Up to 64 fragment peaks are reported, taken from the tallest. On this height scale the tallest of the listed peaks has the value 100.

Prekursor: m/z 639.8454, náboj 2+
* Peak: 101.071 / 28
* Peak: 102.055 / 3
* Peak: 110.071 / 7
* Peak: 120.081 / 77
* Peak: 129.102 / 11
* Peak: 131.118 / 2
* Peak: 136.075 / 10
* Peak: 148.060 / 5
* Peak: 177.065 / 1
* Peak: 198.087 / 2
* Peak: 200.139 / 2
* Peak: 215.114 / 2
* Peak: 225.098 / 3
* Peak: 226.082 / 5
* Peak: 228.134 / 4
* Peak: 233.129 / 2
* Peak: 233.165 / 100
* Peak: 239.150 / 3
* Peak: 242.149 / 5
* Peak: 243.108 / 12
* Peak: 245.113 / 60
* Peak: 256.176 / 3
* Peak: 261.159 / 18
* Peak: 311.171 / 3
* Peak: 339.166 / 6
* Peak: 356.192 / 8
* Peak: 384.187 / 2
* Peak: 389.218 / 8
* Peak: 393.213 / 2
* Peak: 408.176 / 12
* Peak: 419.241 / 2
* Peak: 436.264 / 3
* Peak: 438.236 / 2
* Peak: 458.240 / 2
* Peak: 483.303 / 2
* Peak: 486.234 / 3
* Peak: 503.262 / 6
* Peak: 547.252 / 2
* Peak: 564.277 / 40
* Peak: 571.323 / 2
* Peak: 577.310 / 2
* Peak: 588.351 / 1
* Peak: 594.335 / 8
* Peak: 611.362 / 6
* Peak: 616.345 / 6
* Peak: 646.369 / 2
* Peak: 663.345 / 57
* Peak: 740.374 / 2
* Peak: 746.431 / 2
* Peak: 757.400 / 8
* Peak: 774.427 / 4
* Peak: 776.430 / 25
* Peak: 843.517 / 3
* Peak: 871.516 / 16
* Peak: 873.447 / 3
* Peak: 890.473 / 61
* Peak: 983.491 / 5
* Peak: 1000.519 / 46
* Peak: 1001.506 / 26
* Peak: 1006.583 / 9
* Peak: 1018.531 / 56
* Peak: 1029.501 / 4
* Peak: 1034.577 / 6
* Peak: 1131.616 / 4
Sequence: FIQNLVRYPE (confident)
Modifications: none
Calculated mass: 1277.6768 Da
Precursor error: -0.4 ppm
Matched intensity: 88%
Bonds covered: 8 of 9
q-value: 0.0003
Protein: Serine/threonine-protein kinase Sgk3 (SGK3, Q96BR1)
Observed mass: 1277.676 Da
Residues whose order the peaks leave open: F1-I2
Fragment matches: 101.071 [Imm-Q], 102.055 [Imm-E], 120.081 [Imm-F], 136.075 [Imm-Y], 148.060 [y1], 200.139 [internal NL-CO], 215.114 [internal QN-CO], 228.134 [internal NL], 233.165 [a2], 242.149 [internal IQ], 243.108 [internal QN], 245.113 [y2], 256.176 [internal VR], 261.159 [b2], 356.192 [internal IQN], 389.218 [b3], 408.176 [y3], 419.241 [internal VRY], 436.264 [b7^2], 483.303 [internal NLVR], 486.234 [b4-NH3], 503.262 [b4], 547.252 [y4-NH3], 564.277 [y4], 588.351 [a5], 616.345 [b5], 663.345 [y5], 776.430 [y6], 843.517 [a7], 871.516 [b7], 873.447 [y7-NH3], 890.473 [y7], 1000.519 [y8-H2O], 1001.506 [y8-NH3], 1006.583 [a8], 1018.531 [y8], 1034.577 [b8]

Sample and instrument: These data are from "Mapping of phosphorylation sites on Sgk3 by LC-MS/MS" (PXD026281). The biological source of the sample is Homo sapiens. Affinity- and ion-exchange-purified Sgk3 was reduced, alkylated with iodoacetamide, digested with GluC in urea/ammonium bicarbonate, and desalted on C18 stagetips. Nano-LC on a C18 column with a 60 min gradient, then data-dependent HCD on a Q Exactive HF or HF-X. Sample conditions: strain: HEK 293T cells (expression host); material: purified recombinant Sgk3 protein; extract: GluC digest. Enzyme used for proteolysis: Glu-C. Multiply charged fragments may be listed at their singly charged m/z, since the data were charge-deconvoluted.